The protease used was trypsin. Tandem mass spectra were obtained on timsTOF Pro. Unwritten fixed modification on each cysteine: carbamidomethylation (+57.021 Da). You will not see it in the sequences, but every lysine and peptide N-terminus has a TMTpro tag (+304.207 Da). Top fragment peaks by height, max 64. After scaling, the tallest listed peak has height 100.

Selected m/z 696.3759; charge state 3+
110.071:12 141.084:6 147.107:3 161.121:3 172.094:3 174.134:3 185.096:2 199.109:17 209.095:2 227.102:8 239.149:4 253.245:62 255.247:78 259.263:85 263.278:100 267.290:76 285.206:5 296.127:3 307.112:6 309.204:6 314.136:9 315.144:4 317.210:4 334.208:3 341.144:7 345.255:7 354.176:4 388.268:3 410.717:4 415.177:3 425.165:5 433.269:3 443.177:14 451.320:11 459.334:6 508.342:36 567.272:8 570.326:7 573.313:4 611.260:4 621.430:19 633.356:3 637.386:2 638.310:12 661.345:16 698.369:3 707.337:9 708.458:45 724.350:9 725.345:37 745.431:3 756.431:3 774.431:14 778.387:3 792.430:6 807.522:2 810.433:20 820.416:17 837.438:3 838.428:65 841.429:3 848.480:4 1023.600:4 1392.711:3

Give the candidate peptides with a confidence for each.
1. DM[Oxidation]ASLPESEVSLGK	almost certain, 99%

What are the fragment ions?
- 451.320: y1 +K
- 508.342: y2 +G
- 621.430: y3 +L
- 708.458: y4 +S
- 807.522: y5 +V
- 1023.600: y7 +SE
- 567.272: b2 +DM[Oxidation]
- 638.310: b3 +A
- 725.345: b4 +S
- 838.428: b5 +L
- 661.345: b4-CH4SO
- 707.337: b4-H2O
- 774.431: b5-CH4SO
- 820.416: b5-H2O
- 810.433: a5
- 314.136: int PES
- 443.177: int PESE

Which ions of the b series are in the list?
b2, b3, b4 and b5.

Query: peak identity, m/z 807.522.
The ion at m/z 807.522 is y5, corresponding to the last 5 residues (VSLGK), charge 1+.

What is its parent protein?
Microtubule-associated protein (I79_011286, G3HKQ7), residues 357 to 370; the same sequence is also encoded elsewhere (other genes: 2).